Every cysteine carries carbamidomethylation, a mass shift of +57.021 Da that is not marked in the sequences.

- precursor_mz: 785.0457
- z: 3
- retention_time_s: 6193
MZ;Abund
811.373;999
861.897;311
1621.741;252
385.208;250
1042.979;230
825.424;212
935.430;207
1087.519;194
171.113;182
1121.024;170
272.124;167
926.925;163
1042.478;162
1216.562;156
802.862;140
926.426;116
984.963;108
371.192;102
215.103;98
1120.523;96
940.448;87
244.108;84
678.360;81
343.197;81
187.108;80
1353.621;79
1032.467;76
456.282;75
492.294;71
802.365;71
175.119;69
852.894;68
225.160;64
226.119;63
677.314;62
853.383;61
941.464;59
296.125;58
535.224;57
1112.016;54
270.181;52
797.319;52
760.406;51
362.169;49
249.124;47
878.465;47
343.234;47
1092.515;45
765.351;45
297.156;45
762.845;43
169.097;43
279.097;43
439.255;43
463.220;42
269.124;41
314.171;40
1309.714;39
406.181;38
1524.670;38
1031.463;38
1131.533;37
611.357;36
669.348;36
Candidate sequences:
1) IGVDVFTPGNHEFDFGEAVFR	98%
Formula: C109H153N27O32 | Precursor error: -0.9 ppm | From protein: Bifunctional metallophosphatase/5'-nucleotidase (EHO51_04620, A0A3G8M278) | Location: 101-121 | Residues the ladder does not order: G9-N10, G16-E17, A18-F20
What each peak is: 171.113 (b2+), 175.119 (y1+), 187.108 (internal VD-CO), 215.103 (internal VD), 249.124 (internal FT), 269.124 (internal PGN), 270.181 (b3+), 272.124 (internal GVD), 314.171 (internal VDV), 362.169 (internal DVF), 371.192 (internal GVDV), 385.208 (b4+), 406.181 (internal PGNH), 463.220 (internal DVFT), 492.294 (y4+), 535.224 (internal PGNHE), 677.314 (y11++), 678.360 (y6+), 762.845 (y13++), 802.365 (y14-H2O++), 802.862 (y14-NH3++), 811.373 (y14++), 825.424 (y7+), 852.894 (y15-H2O++), 853.383 (y15-NH3++), 861.897 (y15++), 926.426 (y16-H2O++), 926.925 (y16-NH3++), 935.430 (y16++), 940.448 (y8+), 984.963 (y17++), 1042.478 (y18++), 1042.979 (y18++ M+1), 1087.519 (y9+), 1112.016 (y20-NH3++), 1120.523 (y20++), 1121.024 (y20++ M+1), 1216.562 (y10+), 1353.621 (y11+), 1621.741 (y14+)

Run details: The biological material was derived from Methylocystis hydrogenophila. Sample conditions: strain: SC2; material: cells. Digest: trypsin. Analysis was carried out on Q Exactive.